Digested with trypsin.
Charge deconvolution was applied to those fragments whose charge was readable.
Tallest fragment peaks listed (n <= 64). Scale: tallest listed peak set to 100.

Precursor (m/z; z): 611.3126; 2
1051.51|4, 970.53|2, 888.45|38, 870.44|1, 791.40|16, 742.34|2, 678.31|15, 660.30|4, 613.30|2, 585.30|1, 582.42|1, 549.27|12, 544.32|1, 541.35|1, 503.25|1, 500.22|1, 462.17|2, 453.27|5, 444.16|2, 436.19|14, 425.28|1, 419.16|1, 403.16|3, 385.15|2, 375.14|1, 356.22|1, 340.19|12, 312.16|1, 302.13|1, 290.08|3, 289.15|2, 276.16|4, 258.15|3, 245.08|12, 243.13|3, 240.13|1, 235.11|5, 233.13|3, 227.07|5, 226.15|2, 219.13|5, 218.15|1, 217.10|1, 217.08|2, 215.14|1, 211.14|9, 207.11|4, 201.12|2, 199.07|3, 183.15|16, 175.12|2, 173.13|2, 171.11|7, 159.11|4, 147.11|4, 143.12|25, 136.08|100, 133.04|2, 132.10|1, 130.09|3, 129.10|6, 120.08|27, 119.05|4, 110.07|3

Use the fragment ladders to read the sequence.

Precursor m/z = 611.3126, charge = 2+, neutral mass = 1220.611 Da.

y ladder from the C-terminus, baseline water + proton = 19.018:
y1 147.11: +128.09 = K
y2 276.16: +129.05 = E
y3 436.19: +160.03 = C(+57.02)
y4 549.27: +113.08 = L/I
y5 678.31: +129.04 = E
y6 791.40: +113.09 = L/I
y7 888.45: +97.05 = P
y8 1051.51: +163.06 = Y
Whole peptide (MH+) minus the last y ion: 170.11 = possibly A + V, or G + L/I

b ladder (N-terminus first), start = proton (1.007):
b2 171.11: +170.10 = possibly A + V, or G + L/I
b? 544.32: +373.21 = residues not identified by this step

Partial sequence: [gap 170.10]YPLELC[+57.0215]EK. I and L are not distinguished.

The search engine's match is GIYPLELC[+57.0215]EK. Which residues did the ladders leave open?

Gap 170.10 -> GI (170.106)
The peptide's calculated mass is 1220.611 Da.

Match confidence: 99%
Fragment ions:
129.10  y1-H2O+
130.09  y1-NH3+
133.04  immonium C(cam)
136.08  immonium Y
143.12  a2+
147.11  y1+
171.11  b2+
183.15  PL-CO internal
211.14  PL internal
215.14  LE-CO internal
243.13  LE internal
258.15  y2-H2O+
276.16  y2+
290.08  C[+57.0215]E internal
340.19  PLE internal
356.22  LEL internal
385.15  ELC[+57.0215]-H2O internal
403.16  ELC[+57.0215] internal
419.16  y3-NH3+
436.19  y3+
453.27  PLEL internal
503.25  YPLE internal
544.32  b5+
549.27  y4+
613.30  PLELC[+57.0215] internal
660.30  y5-H2O+
678.31  y5+
742.34  PLELC[+57.0215]E internal
791.40  y6+
870.44  y7-H2O+
888.45  y7+
1051.51  y8+